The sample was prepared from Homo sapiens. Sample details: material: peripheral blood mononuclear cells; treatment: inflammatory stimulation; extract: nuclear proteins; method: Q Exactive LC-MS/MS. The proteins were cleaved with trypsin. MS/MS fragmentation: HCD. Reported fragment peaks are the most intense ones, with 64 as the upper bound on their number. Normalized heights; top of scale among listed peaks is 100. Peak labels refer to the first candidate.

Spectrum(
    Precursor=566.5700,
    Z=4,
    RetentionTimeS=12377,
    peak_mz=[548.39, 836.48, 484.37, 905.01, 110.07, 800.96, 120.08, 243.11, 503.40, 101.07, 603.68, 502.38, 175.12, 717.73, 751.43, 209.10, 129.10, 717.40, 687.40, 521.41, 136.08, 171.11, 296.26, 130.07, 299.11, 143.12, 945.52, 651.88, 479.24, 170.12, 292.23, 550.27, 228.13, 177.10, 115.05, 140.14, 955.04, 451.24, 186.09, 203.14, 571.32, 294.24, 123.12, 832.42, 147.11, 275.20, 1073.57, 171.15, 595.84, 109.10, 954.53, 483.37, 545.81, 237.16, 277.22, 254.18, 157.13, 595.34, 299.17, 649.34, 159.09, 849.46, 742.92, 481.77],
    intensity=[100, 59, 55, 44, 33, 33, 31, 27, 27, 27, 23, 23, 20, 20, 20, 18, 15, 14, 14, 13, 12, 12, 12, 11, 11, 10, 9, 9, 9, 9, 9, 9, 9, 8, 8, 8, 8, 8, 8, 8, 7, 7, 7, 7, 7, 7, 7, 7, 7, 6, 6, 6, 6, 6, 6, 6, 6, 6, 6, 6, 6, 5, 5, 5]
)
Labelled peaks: 101.07 (Imm-Q) | 110.07 (Imm-H) | 115.05 (internal-GG) | 120.08 (Imm-F) | 143.12 (a_2) | 171.11 (b_2) | 175.12 (y_1) | 186.09 (internal-GQ) | 209.10 (internal-HA) | 228.13 (b_3) | 243.11 (internal-GGQ) | 299.17 (internal-AVQ) | 481.77 (y_7(2+)) | 545.81 (y_8(2+)) | 595.34 (y_9(2+)) | 595.84 (y_9(2+) isotope) | 603.68 (y_15(3+)) | 651.88 (y_10(2+)) | 687.40 (y_11(2+)) | 717.40 (y_19(3+)) | 717.73 (y_19(3+) isotope) | 742.92 (y_12-NH3(2+)) | 751.43 (y_12(2+)) | 800.96 (y_13(2+)) | 832.42 (y_6-NH3) | 836.48 (y_14(2+)) | 849.46 (y_6) | 905.01 (y_15(2+)) | 945.52 (y_7-NH3) | 1073.57 (y_8-NH3)
Proposed sequence: IGGQVHAVQALVQLFLERER
Estimated confidence: almost certain, 99%
Modified residues: none
Monoisotopic mass: 2262.2597 Da
Error: -3.9 ppm
Intensity explained: 53%
Cleavages seen: 14 of 19
Protein: Wings apart-like protein homolog (WAPL, Q7Z5K2)
Position in protein: 1026-1045
Taxon: Homo sapiens
Residues the ladder does not order: Q4-V5, F15-E19